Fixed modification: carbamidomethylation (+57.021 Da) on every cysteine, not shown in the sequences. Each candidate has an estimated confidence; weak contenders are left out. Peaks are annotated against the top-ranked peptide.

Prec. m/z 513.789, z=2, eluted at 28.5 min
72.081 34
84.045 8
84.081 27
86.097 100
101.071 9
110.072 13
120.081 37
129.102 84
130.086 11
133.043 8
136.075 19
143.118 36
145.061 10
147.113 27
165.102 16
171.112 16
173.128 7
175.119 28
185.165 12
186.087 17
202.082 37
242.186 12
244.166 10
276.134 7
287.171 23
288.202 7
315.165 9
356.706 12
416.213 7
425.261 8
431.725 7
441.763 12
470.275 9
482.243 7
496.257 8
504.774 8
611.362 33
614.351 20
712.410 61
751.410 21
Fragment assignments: imm V (72.081), imm L/I (86.097), imm H (110.072), int(GL-CO) (143.118), b2 (145.061), int(GL) (171.112), y1 (175.119), b3 (202.082), a4 (287.171), y2 (288.202), b4 (315.165), y6 2+ (356.706), b5 (416.213), y3 (425.261), y8 2+ (441.763), y9 2+ (470.275), y5 (611.362), y6 (712.410)
Peptide matches:
* SGGLTVSHLR (0.99)
Mods: none
Molecular formula: C43H75N15O14
Theoretical neutral mass: 1025.5618 Da
Intensity explained: 54%
Backbone bonds with an ion: 8 of 9
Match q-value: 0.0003
Observed mass: 1025.563 Da
Order taken from the database: V6-S7

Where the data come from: Proteolysis: trypsin.